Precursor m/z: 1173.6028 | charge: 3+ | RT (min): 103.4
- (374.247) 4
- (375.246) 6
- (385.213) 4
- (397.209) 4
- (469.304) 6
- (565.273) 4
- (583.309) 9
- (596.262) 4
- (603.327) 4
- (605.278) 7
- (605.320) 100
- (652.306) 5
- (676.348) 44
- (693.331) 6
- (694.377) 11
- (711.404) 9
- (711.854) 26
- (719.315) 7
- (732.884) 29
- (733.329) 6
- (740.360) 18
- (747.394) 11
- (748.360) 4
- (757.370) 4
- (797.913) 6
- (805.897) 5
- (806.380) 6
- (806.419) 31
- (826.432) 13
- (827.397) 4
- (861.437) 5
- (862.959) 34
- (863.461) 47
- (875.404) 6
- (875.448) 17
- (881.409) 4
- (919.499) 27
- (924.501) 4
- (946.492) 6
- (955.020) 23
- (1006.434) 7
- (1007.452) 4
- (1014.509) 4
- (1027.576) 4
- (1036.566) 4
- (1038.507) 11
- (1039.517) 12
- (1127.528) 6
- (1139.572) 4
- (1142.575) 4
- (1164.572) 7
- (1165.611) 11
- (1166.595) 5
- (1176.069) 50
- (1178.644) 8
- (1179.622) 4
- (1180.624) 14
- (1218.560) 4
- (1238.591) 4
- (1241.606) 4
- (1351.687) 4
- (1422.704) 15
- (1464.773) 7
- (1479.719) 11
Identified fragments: 374.247 = IFI internal | 469.304 = b4 | 605.320 = y4 | 676.348 = y5 | 694.377 = b6-NH3 | 711.404 = b6 | 711.854 = y11++ | 740.360 = y12++ | 747.394 = y6 | 805.897 = y13++ | 826.432 = b7 | 875.448 = y7 | 1036.566 = b9 | 1038.507 = y8 | 1039.517 = y8 M+1 | 1139.572 = y9 | 1165.611 = b10 | 1351.687 = b12 | 1422.704 = y11 | 1464.773 = b13 | 1479.719 = y12
ID: LLIENQDPIEADIFILAMGPWTYQAAPWFR [confident, 99%]
Molecular formula: C167H244N38O44S; Theoretical neutral mass: 3517.7744 Da; Bond coverage: 16 of 29; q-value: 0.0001; Observed mass: 3517.787 Da

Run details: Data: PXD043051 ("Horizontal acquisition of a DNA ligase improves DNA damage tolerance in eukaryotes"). The analysed material came from Adineta vaga. Experimental condition: material: whole animal soluble protein extract. The protease here was trypsin. The instrument used was timsTOF Pro.